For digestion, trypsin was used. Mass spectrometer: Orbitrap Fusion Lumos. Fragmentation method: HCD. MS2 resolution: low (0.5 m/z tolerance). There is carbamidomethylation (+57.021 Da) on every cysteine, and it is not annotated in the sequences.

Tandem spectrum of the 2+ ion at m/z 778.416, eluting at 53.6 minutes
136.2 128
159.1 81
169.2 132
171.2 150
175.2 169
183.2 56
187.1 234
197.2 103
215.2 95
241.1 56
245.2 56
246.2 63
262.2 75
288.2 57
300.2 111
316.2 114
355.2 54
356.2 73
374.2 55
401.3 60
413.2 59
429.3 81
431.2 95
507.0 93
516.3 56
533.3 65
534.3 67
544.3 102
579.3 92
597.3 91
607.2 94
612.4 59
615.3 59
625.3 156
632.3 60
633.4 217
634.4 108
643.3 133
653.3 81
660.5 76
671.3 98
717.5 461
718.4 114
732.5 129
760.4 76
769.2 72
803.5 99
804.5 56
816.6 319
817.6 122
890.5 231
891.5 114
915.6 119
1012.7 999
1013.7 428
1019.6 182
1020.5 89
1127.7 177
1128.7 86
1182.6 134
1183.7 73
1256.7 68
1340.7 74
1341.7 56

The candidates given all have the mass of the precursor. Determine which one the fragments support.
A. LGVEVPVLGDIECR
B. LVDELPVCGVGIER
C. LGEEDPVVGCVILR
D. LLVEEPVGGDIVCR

C, sequence LGEEDPVVGCVILR. Matched b and y ions: 3 for A, 2 for B, 15 for C and 1 for D.

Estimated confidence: 0.99
Marked peaks:
- b2, 171.2
- y1, 175.2
- y2, 288.2
- b3, 300.2
- b4, 429.3
- y9^2, 507.0
- a5, 516.3
- b5, 544.3
- y5, 660.5
- y6, 717.5
- y6 M+1, 718.4
- y7, 816.6
- y7 M+1, 817.6
- y8, 915.6
- y9, 1012.7
- y9 M+1, 1013.7
- y10, 1127.7
- y10 M+1, 1128.7
- y11, 1256.7